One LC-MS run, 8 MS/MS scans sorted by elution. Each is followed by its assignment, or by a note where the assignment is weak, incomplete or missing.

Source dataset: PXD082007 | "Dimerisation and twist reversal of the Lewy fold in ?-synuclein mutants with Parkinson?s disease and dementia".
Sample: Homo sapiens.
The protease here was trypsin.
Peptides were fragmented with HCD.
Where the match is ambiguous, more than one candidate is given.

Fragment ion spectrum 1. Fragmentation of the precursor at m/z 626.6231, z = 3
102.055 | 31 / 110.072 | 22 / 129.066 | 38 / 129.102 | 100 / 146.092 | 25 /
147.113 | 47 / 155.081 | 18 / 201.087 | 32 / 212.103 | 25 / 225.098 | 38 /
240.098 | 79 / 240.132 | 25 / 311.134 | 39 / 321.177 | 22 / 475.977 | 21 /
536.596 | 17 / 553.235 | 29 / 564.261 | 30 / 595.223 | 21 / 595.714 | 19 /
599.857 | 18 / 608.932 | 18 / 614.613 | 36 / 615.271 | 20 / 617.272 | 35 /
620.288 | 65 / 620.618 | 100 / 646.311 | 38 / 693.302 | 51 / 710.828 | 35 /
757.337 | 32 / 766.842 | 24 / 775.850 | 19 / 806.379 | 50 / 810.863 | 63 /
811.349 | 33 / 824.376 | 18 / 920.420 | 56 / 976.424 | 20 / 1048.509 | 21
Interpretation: QQAEENEKNLEDQSSK with an M+1 precursor (99%)
PTMs: none; Elemental formula: C74H121N23O34; Calculated monoisotopic mass: 1875.8446 Da; Explained intensity: 62%
Fragment annotation:
102.055 | 31 "immonium E" / 110.072 | 22 "none" / 129.066 | 38 "none" / 129.102 | 100 "y1-H2O" / 146.092 | 25 "none" /
147.113 | 47 "y1" / 155.081 | 18 "none" / 201.087 | 32 "AE internal" / 212.103 | 25 "none" / 225.098 | 38 "none" /
240.098 | 79 "b2-NH3" / 240.132 | 25 "none" / 311.134 | 39 "b3-NH3" / 321.177 | 22 "y3" / 475.977 | 21 "none" /
536.596 | 17 "none" / 553.235 | 29 "none" / 564.261 | 30 "y5" / 595.223 | 21 "none" / 595.714 | 19 "none" /
599.857 | 18 "none" / 608.932 | 18 "none" / 614.613 | 36 "none" / 615.271 | 20 "none" / 617.272 | 35 "none" /
620.288 | 65 "p-H2O^3" / 620.618 | 100 "p-NH3^3" / 646.311 | 38 "y11^2" / 693.302 | 51 "y6" / 710.828 | 35 "y12^2" /
757.337 | 32 "none" / 766.842 | 24 "y13-NH3^2" / 775.850 | 19 "none" / 806.379 | 50 "y7" / 810.863 | 63 "y14^2" /
811.349 | 33 "none" / 824.376 | 18 "none" / 920.420 | 56 "y8" / 976.424 | 20 "none" / 1048.509 | 21 "y9"

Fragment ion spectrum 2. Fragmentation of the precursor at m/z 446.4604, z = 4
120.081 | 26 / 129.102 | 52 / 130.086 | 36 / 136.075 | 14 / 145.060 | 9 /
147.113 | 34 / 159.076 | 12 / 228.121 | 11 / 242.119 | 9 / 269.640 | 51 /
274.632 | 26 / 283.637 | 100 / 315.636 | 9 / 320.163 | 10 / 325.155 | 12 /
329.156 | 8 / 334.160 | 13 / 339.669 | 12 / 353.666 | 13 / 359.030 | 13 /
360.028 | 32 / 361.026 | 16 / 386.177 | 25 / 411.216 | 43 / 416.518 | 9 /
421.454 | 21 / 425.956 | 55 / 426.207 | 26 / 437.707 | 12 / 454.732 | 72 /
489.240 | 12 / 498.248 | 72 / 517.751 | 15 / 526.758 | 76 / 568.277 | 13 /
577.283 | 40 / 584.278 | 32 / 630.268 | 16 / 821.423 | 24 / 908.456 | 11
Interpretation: DGRGPM[Oxidation]TGSSGGDR[Dimethyl]GGFK (75%) or DGRGP[Oxidation]MTGSSGGDR[Dimethyl]GGFK (5%)
Positional isomers that this scan does not fully resolve.
Fragment annotation for the leading candidate:
120.081 | 26 "immonium F" / 129.102 | 52 "y1-H2O" / 130.086 | 36 "y1-NH3" / 136.075 | 14 "none" / 145.060 | 9 "a2" /
147.113 | 34 "y1" / 159.076 | 12 "TG internal" / 228.121 | 11 "none" / 242.119 | 9 "b5^2" / 269.640 | 51 "none" /
274.632 | 26 "none" / 283.637 | 100 "none" / 315.636 | 9 "b6^2" / 320.163 | 10 "none" / 325.155 | 12 "none" /
329.156 | 8 "b3" / 334.160 | 13 "none" / 339.669 | 12 "none" / 353.666 | 13 "none" / 359.030 | 13 "none" /
360.028 | 32 "none" / 361.026 | 16 "none" / 386.177 | 25 "b4" / 411.216 | 43 "y8^2" / 416.518 | 9 "none" /
421.454 | 21 "none" / 425.956 | 55 "none" / 426.207 | 26 "none" / 437.707 | 12 "none" / 454.732 | 72 "y9^2" /
489.240 | 12 "y10-H2O^2" / 498.248 | 72 "y10^2" / 517.751 | 15 "y11-H2O^2" / 526.758 | 76 "y11^2" / 568.277 | 13 "y12-H2O^2" /
577.283 | 40 "y12^2" / 584.278 | 32 "none" / 630.268 | 16 "b6" / 821.423 | 24 "y8" / 908.456 | 11 "y9"

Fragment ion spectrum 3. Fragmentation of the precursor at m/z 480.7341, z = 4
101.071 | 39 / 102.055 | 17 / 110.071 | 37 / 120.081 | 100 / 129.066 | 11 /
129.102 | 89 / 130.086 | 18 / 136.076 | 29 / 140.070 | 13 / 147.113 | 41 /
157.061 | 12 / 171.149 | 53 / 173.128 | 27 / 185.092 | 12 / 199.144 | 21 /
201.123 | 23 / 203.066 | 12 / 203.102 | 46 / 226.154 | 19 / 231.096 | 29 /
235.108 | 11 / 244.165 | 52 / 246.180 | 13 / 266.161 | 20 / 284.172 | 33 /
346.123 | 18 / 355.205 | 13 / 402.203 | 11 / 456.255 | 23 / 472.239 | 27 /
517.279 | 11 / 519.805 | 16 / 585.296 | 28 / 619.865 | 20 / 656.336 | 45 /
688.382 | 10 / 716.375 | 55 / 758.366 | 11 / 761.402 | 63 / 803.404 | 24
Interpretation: TEDLKN[Deamidated]SAQQFAETAHK with an M+1 precursor (55%) or TEDLKNSAQ[Deamidated]QFAETAHK with an M+1 precursor (15%) or TEDLKNSAQQ[Deamidated]FAETAHK with an M+1 precursor (15%)
Fragment annotation for the leading candidate:
101.071 | 39 "immonium Q" / 102.055 | 17 "immonium E" / 110.071 | 37 "immonium H" / 120.081 | 100 "immonium F" / 129.066 | 11 "none" /
129.102 | 89 "y1-H2O" / 130.086 | 18 "y1-NH3" / 136.076 | 29 "none" / 140.070 | 13 "none" / 147.113 | 41 "y1" /
157.061 | 12 "none" / 171.149 | 53 "none" / 173.128 | 27 "none" / 185.092 | 12 "none" / 199.144 | 21 "none" /
201.123 | 23 "none" / 203.066 | 12 "N[Deamidated]S internal" / 203.102 | 46 "a2" / 226.154 | 19 "none" / 231.096 | 29 "b2" /
235.108 | 11 "none" / 244.165 | 52 "none" / 246.180 | 13 "none" / 266.161 | 20 "y2-H2O" / 284.172 | 33 "y2" /
346.123 | 18 "b3" / 355.205 | 13 "y3" / 402.203 | 11 "y7^2" / 456.255 | 23 "y4" / 472.239 | 27 "DLKN[Deamidated] internal" /
517.279 | 11 "none" / 519.805 | 16 "none" / 585.296 | 28 "y5" / 619.865 | 20 "none" / 656.336 | 45 "y6" /
688.382 | 10 "none" / 716.375 | 55 "none" / 758.366 | 11 "none" / 761.402 | 63 "none" / 803.404 | 24 "y7"

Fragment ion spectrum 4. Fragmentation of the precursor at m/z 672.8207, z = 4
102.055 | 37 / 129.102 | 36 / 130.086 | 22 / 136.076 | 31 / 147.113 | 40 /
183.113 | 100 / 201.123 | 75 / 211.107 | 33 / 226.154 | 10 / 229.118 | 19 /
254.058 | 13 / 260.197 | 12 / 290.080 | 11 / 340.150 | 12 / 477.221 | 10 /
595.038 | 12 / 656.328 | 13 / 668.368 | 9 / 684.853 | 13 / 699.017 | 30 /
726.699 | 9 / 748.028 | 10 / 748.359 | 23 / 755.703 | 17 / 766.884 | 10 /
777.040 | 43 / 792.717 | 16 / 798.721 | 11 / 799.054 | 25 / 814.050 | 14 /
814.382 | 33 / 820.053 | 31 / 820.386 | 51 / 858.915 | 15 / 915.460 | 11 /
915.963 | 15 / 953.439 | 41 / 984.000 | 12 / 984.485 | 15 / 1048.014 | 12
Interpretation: EVESM[Oxidation]GAHLNAYSTREHTAYYIK with an M+2 precursor (90%)
PTMs: oxidation on M5; Elemental formula: C117H176N32O39S; Calculated monoisotopic mass: 2685.2493 Da; Explained intensity: 63%
Fragment annotation:
102.055 | 37 "a1" / 129.102 | 36 "y1-H2O" / 130.086 | 22 "y1-NH3" / 136.076 | 31 "immonium Y" / 147.113 | 40 "y1" /
183.113 | 100 "none" / 201.123 | 75 "a2" / 211.107 | 33 "b2-H2O" / 226.154 | 10 "none" / 229.118 | 19 "b2" /
254.058 | 13 "none" / 260.197 | 12 "y2" / 290.080 | 11 "none" / 340.150 | 12 "b3-H2O" / 477.221 | 10 "none" /
595.038 | 12 "none" / 656.328 | 13 "y16^3" / 668.368 | 9 "none" / 684.853 | 13 "y11^2" / 699.017 | 30 "y18^3" /
726.699 | 9 "none" / 748.028 | 10 "y19^3" / 748.359 | 23 "y19^3 iso1" / 755.703 | 17 "none" / 766.884 | 10 "none" /
777.040 | 43 "y20^3" / 792.717 | 16 "none" / 798.721 | 11 "none" / 799.054 | 25 "none" / 814.050 | 14 "none" /
814.382 | 33 "none" / 820.053 | 31 "y21^3" / 820.386 | 51 "y21^3 iso1" / 858.915 | 15 "y14^2" / 915.460 | 11 "y15^2" /
915.963 | 15 "y15^2 iso1" / 953.439 | 41 "none" / 984.000 | 12 "y16^2" / 984.485 | 15 "none" / 1048.014 | 12 "y18^2"

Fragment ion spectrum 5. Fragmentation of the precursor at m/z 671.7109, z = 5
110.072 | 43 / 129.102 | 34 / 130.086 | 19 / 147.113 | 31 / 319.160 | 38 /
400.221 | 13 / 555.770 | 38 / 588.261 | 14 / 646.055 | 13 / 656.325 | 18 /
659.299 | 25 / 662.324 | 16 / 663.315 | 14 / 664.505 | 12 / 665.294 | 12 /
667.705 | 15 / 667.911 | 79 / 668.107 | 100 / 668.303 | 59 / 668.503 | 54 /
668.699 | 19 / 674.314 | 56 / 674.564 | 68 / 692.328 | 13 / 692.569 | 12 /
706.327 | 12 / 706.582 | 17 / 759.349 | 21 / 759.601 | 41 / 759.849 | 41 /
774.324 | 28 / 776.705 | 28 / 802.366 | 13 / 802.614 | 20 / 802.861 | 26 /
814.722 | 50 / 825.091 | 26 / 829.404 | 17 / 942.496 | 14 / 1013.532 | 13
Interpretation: RYTMSRSLDGAEFSRPASVSENHDAGPDGDK with an M+2 precursor (85%)
PTMs: none; Elemental formula: C138H214N44O52S; Calculated monoisotopic mass: 3351.5174 Da; Explained intensity: 55%
Fragment annotation:
110.072 | 43 "immonium H" / 129.102 | 34 "y1-H2O" / 130.086 | 19 "y1-NH3" / 147.113 | 31 "y1" / 319.160 | 38 "y3" /
400.221 | 13 "none" / 555.770 | 38 "b9^2" / 588.261 | 14 "y6" / 646.055 | 13 "none" / 656.325 | 18 "none" /
659.299 | 25 "y7" / 662.324 | 16 "none" / 663.315 | 14 "none" / 664.505 | 12 "none" / 665.294 | 12 "none" /
667.705 | 15 "p-H2O^5" / 667.911 | 79 "p-NH3^5" / 668.107 | 100 "p-NH3^5 iso1" / 668.303 | 59 "p-NH3^5 iso2" / 668.503 | 54 "p-NH3^5 iso3" /
668.699 | 19 "none" / 674.314 | 56 "none" / 674.564 | 68 "none" / 692.328 | 13 "none" / 692.569 | 12 "none" /
706.327 | 12 "none" / 706.582 | 17 "none" / 759.349 | 21 "none" / 759.601 | 41 "none" / 759.849 | 41 "none" /
774.324 | 28 "y8" / 776.705 | 28 "b21^3" / 802.366 | 13 "none" / 802.614 | 20 "none" / 802.861 | 26 "none" /
814.722 | 50 "b22^3" / 825.091 | 26 "none" / 829.404 | 17 "none" / 942.496 | 14 "none" / 1013.532 | 13 "none"

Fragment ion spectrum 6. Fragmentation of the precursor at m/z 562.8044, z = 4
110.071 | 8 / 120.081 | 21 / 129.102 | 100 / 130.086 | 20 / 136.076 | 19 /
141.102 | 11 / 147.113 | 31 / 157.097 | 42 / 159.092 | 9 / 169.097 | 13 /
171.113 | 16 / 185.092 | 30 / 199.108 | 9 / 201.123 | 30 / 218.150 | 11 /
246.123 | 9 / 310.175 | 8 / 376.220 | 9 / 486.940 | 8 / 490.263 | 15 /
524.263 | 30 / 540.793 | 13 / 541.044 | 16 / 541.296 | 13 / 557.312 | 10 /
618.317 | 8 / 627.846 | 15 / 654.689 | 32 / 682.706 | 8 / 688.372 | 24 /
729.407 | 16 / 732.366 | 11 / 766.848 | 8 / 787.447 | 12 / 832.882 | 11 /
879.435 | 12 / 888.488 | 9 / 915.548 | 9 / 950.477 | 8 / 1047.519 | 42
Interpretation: SPTPRVYGTIKPAFNQNSAAK with an M+1 precursor (99%)
PTMs: none; Elemental formula: C100H159N29O30; Calculated monoisotopic mass: 2246.1808 Da; Explained intensity: 81%
Fragment annotation:
110.071 | 8 "none" / 120.081 | 21 "immonium F" / 129.102 | 100 "y1-H2O" / 130.086 | 20 "y1-NH3" / 136.076 | 19 "immonium Y" /
141.102 | 11 "PA-CO internal" / 147.113 | 31 "y1" / 157.097 | 42 "a2" / 159.092 | 9 "none" / 169.097 | 13 "PA internal" /
171.113 | 16 "PT-CO internal" / 185.092 | 30 "b2" / 199.108 | 9 "PT internal" / 201.123 | 30 "y2-NH3" / 218.150 | 11 "y2" /
246.123 | 9 "none" / 310.175 | 8 "none" / 376.220 | 9 "y4" / 486.940 | 8 "none" / 490.263 | 15 "y5" /
524.263 | 30 "y10^2" / 540.793 | 13 "y20^4" / 541.044 | 16 "y20^4 iso1" / 541.296 | 13 "y20^4 iso2" / 557.312 | 10 "none" /
618.317 | 8 "y6" / 627.846 | 15 "none" / 654.689 | 32 "y18^3" / 682.706 | 8 "none" / 688.372 | 24 "y19^3" /
729.407 | 16 "none" / 732.366 | 11 "y7" / 766.848 | 8 "none" / 787.447 | 12 "none" / 832.882 | 11 "none" /
879.435 | 12 "y8" / 888.488 | 9 "none" / 915.548 | 9 "none" / 950.477 | 8 "y9" / 1047.519 | 42 "y10"

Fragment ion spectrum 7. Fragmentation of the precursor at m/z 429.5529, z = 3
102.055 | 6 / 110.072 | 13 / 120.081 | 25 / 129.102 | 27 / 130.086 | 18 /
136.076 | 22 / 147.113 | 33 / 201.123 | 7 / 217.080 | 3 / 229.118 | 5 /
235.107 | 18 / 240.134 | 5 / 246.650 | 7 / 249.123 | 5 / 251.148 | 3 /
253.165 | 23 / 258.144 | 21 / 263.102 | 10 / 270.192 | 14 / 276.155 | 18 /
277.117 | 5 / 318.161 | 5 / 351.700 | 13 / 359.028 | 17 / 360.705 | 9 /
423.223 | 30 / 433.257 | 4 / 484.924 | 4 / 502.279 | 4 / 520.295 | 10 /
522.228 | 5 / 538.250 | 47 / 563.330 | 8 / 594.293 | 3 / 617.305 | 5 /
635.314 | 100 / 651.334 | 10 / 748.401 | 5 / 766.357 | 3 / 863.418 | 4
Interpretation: LRYSDLDFEK with an M+1 precursor (99%)
PTMs: none; Elemental formula: C58H88N14O19; Calculated monoisotopic mass: 1284.6350 Da; Explained intensity: 83%
Fragment annotation:
102.055 | 6 "immonium E" / 110.072 | 13 "none" / 120.081 | 25 "immonium F" / 129.102 | 27 "y1-H2O" / 130.086 | 18 "y1-NH3" /
136.076 | 22 "immonium Y" / 147.113 | 33 "y1" / 201.123 | 7 "DL-CO internal" / 217.080 | 3 "none" / 229.118 | 5 "DL internal" /
235.107 | 18 "DF-CO internal" / 240.134 | 5 "none" / 246.650 | 7 "none" / 249.123 | 5 "FE-CO internal" / 251.148 | 3 "none" /
253.165 | 23 "b2-NH3" / 258.144 | 21 "y2-H2O" / 263.102 | 10 "DF internal" / 270.192 | 14 "b2" / 276.155 | 18 "y2" /
277.117 | 5 "FE internal" / 318.161 | 5 "b5^2" / 351.700 | 13 "none" / 359.028 | 17 "none" / 360.705 | 9 "none" /
423.223 | 30 "y3" / 433.257 | 4 "b3" / 484.924 | 4 "none" / 502.279 | 4 "b4-H2O" / 520.295 | 10 "none" /
522.228 | 5 "RYSD internal" / 538.250 | 47 "y4" / 563.330 | 8 "none" / 594.293 | 3 "none" / 617.305 | 5 "b5-H2O" /
635.314 | 100 "b5" / 651.334 | 10 "y5" / 748.401 | 5 "b6" / 766.357 | 3 "y6" / 863.418 | 4 "b7"

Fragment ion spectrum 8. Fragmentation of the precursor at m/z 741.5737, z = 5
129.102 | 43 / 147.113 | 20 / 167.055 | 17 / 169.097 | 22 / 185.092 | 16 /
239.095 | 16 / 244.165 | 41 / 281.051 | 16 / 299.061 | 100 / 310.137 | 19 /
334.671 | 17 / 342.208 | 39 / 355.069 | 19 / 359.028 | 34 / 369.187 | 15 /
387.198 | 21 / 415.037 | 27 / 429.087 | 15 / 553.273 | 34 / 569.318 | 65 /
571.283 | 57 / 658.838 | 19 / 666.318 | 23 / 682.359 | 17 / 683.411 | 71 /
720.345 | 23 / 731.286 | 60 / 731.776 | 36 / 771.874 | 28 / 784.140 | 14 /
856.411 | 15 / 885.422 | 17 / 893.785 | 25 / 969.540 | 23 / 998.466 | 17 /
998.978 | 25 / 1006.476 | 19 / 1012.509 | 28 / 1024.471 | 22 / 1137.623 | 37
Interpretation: GNKSPSPPDGSPAATPEIRVN[Deamidated]HEPEPAGGATPGATLPK with an M+1 precursor (70%) or GNKSPSPPDGSPAATPEIRVNHEPEPAGGATPGATLPK with an M+2 precursor (20%)
Either deamidation, or the instrument picked a heavier isotope.
Fragment annotation for the leading candidate:
129.102 | 43 "y1-H2O" / 147.113 | 20 "y1" / 167.055 | 17 "none" / 169.097 | 22 "PA internal" / 185.092 | 16 "SP internal" /
239.095 | 16 "none" / 244.165 | 41 "y2" / 281.051 | 16 "none" / 299.061 | 100 "none" / 310.137 | 19 "PPD internal" /
334.671 | 17 "b7^2" / 342.208 | 39 "y7^2" / 355.069 | 19 "none" / 359.028 | 34 "none" / 369.187 | 15 "b4-H2O" /
387.198 | 21 "b4" / 415.037 | 27 "none" / 429.087 | 15 "none" / 553.273 | 34 "b6-H2O" / 569.318 | 65 "y13^2" /
571.283 | 57 "b6" / 658.838 | 19 "none" / 666.318 | 23 "none" / 682.359 | 17 "y15^2" / 683.411 | 71 "y7" /
720.345 | 23 "none" / 731.286 | 60 "none" / 731.776 | 36 "none" / 771.874 | 28 "none" / 784.140 | 14 "none" /
856.411 | 15 "none" / 885.422 | 17 "none" / 893.785 | 25 "y27^3" / 969.540 | 23 "y11" / 998.466 | 17 "none" /
998.978 | 25 "none" / 1006.476 | 19 "none" / 1012.509 | 28 "y31^3" / 1024.471 | 22 "b11" / 1137.623 | 37 "y13"